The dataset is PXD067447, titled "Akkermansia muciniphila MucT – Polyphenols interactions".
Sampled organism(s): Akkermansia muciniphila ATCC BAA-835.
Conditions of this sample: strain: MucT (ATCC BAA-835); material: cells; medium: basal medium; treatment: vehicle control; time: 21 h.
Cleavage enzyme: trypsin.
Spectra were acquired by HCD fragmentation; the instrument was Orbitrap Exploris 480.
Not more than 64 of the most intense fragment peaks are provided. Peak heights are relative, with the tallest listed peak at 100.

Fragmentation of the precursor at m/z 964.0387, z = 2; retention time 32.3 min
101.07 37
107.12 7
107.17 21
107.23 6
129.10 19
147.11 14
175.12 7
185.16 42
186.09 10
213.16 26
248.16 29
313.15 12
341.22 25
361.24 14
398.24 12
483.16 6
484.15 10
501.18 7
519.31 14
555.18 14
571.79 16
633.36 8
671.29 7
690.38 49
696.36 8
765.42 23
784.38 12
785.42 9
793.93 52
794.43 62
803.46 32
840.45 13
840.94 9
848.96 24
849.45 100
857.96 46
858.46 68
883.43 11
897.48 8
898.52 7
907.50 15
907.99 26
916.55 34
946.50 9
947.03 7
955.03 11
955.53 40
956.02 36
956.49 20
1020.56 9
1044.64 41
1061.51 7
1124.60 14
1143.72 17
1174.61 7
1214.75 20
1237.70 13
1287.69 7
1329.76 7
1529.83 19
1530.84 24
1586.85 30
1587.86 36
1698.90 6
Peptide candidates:
  LVQGPCDAVKLLGNGTLTK, probability 0.99
Modifications: none
Chemical formula: C84H147N23O26S
Calculated mass: 1926.0608 Da
Explained intensity: 81%
Bond coverage: 16 of 18
Neutral mass: 1926.063 Da
Interpreted peaks: 101.07 is imm(Q) | 129.10 is y1-H2O | 147.11 is y1 | 185.16 is a2 | 186.09 is int QG | 213.16 is b2 | 248.16 is y2 | 341.22 is b3 | 361.24 is y3 | 398.24 is b4 | 519.31 is y5 | 633.36 is y6 | 690.38 is y7 | 696.36 is b14-NH3^2+ | 765.42 is y15^2+ | 785.42 is y16-NH3^2+ | 793.93 is y16^2+ | 794.43 is y16^2+ isotope | 803.46 is y8 | 840.45 is b17^2+ | 848.96 is y17-H2O^2+ | 849.45 is y17-NH3^2+ | 857.96 is y17^2+ | 858.46 is y17^2+ isotope | 883.43 is b9 | 907.50 is y18^2+ | 907.99 is y18^2+ isotope | 916.55 is y9 | 955.03 is precursor-H2O^2+ | 955.53 is precursor-NH3^2+ | 1044.64 is y10 | 1124.60 is b11 | 1143.72 is y11 | 1214.75 is y12 | 1237.70 is b12 | 1329.76 is y13 | 1529.83 is y15 | 1530.84 is y15 isotope | 1586.85 is y16 | 1587.86 is y16 isotope